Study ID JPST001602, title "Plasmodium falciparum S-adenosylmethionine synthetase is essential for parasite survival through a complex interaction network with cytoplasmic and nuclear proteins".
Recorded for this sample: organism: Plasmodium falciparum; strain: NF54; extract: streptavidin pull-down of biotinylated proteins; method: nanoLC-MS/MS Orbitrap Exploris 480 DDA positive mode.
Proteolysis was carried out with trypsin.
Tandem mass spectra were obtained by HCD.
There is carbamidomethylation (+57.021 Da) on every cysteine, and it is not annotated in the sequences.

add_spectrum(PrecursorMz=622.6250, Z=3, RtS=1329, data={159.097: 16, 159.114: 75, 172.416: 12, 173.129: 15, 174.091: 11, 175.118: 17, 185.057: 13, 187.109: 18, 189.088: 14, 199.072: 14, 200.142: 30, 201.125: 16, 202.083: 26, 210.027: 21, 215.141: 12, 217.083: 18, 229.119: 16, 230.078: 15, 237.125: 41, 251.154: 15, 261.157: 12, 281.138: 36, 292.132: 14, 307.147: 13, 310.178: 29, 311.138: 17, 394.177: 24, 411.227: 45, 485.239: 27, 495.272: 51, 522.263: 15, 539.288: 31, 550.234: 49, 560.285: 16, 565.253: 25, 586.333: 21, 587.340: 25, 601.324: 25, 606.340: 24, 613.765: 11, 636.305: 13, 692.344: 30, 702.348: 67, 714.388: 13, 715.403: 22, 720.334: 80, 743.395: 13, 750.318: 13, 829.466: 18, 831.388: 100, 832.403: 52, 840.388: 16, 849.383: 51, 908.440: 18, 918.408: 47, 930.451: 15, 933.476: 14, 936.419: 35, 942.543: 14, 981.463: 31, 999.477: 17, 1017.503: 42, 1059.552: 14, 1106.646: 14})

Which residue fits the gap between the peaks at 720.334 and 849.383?
Measured gap 129.049 versus residue mass 129.043: a match to glutamate (E).

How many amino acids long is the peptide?
Peptide length = 15 residues.

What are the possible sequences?
YRDDAVESVEYQTYK
Estimated confidence: firm

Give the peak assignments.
[(310.178, "y2"), (411.227, "y3"), (539.288, "y4"), (702.348, "y5"), (831.388, "y6"), (930.451, "y7"), (1017.503, "y8"), (550.234, "b4"), (311.138, "b5 2+"), (720.334, "b6"), (849.383, "b7"), (936.419, "b8"), (522.263, "y4-NH3"), (999.477, "y8-H2O"), (565.253, "y9-NH3 2+"), (918.408, "b8-H2O"), (692.344, "a6")]